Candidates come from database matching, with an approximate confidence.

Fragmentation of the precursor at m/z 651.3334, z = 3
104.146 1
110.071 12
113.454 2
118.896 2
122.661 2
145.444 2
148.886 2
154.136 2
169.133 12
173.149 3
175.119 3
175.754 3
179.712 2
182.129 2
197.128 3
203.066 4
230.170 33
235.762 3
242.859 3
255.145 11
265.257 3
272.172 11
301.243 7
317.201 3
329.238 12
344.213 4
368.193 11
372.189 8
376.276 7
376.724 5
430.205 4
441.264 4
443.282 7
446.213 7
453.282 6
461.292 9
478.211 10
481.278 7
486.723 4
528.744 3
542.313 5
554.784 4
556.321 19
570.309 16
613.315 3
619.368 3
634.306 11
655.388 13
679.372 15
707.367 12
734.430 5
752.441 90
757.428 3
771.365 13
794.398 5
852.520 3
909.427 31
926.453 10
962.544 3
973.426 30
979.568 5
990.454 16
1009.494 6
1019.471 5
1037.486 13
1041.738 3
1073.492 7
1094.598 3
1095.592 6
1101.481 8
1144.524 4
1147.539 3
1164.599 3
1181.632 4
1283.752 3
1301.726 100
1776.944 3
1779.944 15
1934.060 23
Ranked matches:
1. [+229.1629]-M[+15.9949]QEHSDQVPVGNIPR: 99%
Chemical formula: C79[13C]4H135N24[15N]O27S
Bond coverage: 10 of 14
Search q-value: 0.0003
Source protein: DNA replication licensing factor MCM7 (MCM7, A0A8I3MQG2)
Protein positions: 237-251
Protein's organism: Canis lupus
Observed mass: 1950.978 Da
Peak annotations: 110.071 (imm H) | 175.119 (y1) | 230.170 (cleaved tag) | 255.145 (y2-NH3) | 272.172 (y2) | 368.193 (internal PVGN) | 376.724 (y7²⁺) | 441.264 (b2-CH4SO) | 478.211 (b6-H2O²⁺) | 481.278 (internal PVGNI) | 556.321 (y5) | 570.309 (b3-CH4SO) | 634.306 (b3) | 655.388 (y6) | 707.367 (b4-CH4SO) | 752.441 (y7) | 771.365 (b4) | 794.398 (b5-CH4SO) | 909.427 (b6-CH4SO) | 962.544 (y9-NH3) | 973.426 (b6) | 979.568 (y9) | 1037.486 (b7-CH4SO) | 1073.492 (a7) | 1094.598 (y10) | 1101.481 (b7) | 1164.599 (y11-NH3) | 1181.632 (y11)

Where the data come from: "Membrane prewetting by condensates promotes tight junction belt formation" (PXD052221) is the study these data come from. Sample from Canis lupus familiaris. Recorded for this sample: strain: MDCK-II. Enzyme: trypsin. The spectra were recorded on Orbitrap Fusion Lumos.